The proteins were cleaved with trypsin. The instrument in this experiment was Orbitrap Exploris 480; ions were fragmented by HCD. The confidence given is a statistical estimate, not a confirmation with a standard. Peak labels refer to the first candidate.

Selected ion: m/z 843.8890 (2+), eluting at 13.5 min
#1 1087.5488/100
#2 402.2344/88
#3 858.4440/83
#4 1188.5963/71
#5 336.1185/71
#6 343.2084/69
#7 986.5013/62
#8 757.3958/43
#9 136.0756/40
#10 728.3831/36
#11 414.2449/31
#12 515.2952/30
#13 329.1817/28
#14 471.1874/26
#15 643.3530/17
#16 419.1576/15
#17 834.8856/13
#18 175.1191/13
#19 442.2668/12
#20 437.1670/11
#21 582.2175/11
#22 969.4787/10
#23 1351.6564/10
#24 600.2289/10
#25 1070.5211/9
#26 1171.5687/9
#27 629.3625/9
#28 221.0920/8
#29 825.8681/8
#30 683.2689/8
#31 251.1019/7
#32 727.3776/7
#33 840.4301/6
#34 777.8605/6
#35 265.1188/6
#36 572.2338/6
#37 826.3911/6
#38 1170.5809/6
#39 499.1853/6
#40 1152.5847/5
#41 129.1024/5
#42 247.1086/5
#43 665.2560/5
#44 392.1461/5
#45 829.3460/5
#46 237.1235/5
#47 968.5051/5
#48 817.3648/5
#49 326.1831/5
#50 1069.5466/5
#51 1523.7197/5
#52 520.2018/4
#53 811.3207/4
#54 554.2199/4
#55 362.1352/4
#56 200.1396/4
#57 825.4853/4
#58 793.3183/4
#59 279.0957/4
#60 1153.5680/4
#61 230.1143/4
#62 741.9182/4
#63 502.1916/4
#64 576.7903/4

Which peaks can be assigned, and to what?
y1+ +R at 175.1191, y3+ +PA at 343.2084, y4+ +A at 414.2449, y5+ +T at 515.2952, y6+ +Q at 643.3530, y7+ +N at 757.3958, y8+ +T at 858.4440, y9+ +Q at 986.5013, y10+ +T at 1087.5488, y11+ +T at 1188.5963, y12+ +Y at 1351.6564, y14+ +GD at 1523.7197, b2+ +YG at 221.0920, b3+ +D at 336.1185, b4+ +Y at 499.1853, b5+ +T at 600.2289, y3-NH3+ at 326.1831, y8-H2O+ at 840.4301, y9-NH3+ at 969.4787, y10-H2O+ at 1069.5466, y10-NH3+ at 1070.5211, y11-H2O+ at 1170.5809, y11-NH3+ at 1171.5687, b5-H2O+ at 582.2175, b6-H2O+ at 683.2689, b7-H2O+ at 811.3207, a4+ at 471.1874, a5+ at 572.2338, precursor-H2O++ at 834.8856, int TQ at 230.1143, int YT-CO at 237.1235, int YT-H2O at 247.1086, int DY-CO at 251.1019, int YT at 265.1188, int DY at 279.0957, int GDYT at 437.1670, imm. Y at 136.0756

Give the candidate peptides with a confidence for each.
YGDYTTQTNQTAPAR
Probability: 99%
Competing matches: none

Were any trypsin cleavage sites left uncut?
No, none.

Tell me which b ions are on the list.
b2, b3, b4 and b5.

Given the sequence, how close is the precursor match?
Theoretical m/z 843.8895; mass error -0.6 ppm.

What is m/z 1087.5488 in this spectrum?
The ion y10+ gives the peak at m/z 1087.5488; it corresponds to the last 10 residues (TQTNQTAPAR), charge 1+.